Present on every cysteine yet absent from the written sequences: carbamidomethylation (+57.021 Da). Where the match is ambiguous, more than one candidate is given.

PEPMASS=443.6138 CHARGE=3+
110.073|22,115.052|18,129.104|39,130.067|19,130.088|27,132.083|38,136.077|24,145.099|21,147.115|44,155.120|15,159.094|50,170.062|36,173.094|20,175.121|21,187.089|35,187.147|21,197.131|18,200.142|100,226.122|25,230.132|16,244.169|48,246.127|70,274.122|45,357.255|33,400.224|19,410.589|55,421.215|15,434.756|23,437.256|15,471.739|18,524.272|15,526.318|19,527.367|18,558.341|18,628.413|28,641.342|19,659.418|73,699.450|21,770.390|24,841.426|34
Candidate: unassigned

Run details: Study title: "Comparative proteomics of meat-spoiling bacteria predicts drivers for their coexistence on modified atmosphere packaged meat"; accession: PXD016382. The sample: material: bacterial cells; medium: meat simulation medium; time: exponential growth phase. Proteolysis was carried out with trypsin. Instrument: Q Exactive HF-X; fragmentation: HCD.